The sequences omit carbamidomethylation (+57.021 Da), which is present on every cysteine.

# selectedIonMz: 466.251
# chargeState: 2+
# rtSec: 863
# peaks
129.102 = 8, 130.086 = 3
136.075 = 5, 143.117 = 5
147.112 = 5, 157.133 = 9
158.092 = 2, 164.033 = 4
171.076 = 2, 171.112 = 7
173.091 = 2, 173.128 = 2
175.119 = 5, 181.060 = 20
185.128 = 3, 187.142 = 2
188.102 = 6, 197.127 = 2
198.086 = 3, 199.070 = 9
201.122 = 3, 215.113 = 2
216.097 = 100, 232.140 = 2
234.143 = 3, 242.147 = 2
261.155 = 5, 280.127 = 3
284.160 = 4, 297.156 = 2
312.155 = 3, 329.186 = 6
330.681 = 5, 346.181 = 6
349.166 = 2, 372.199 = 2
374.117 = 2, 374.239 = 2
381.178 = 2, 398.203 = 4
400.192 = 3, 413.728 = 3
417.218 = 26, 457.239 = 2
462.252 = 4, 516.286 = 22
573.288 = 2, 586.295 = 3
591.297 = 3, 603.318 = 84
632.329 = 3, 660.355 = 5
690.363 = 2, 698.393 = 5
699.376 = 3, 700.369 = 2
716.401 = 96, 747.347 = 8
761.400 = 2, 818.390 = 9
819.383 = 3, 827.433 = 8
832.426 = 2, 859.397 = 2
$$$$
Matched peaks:
175.119 y1 +R
232.140 y2 +G
346.181 y3 +N
417.218 y4 +A
516.286 y5 +V
603.318 y6 +S
716.401 y7 +L
216.097 b2 +SQ
158.092 y1-NH3
215.113 y2-NH3
400.192 y4-NH3
586.295 y6-NH3
698.393 y7-H2O
699.376 y7-NH3
827.433 y8-NH3
413.728 y8-H2O(2+)
198.086 b2-H2O
199.070 b2-NH3
312.155 b3-NH3
398.203 b4-H2O
188.102 a2
143.117 internal VA-CO
171.112 internal VA
173.128 internal LS-CO
201.122 internal LS
242.147 internal QL
Likeliest peptide: SQLSVANGR
Est. probability: 99%
Elemental formula: C37H66N14O14
Cleavages seen: 7 of 8
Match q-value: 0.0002
Taxon: Caenorhabditis elegans
Neutral mass: 930.487 Da

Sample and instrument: Organism of origin: Caenorhabditis elegans. Sample conditions: material: embryos; treatment: heat stress (26 °C); extract: GFP-Trap immunoprecipitation. Digestion protease: trypsin. Mass spectrometer Orbitrap Exploris 480, fragmentation HCD.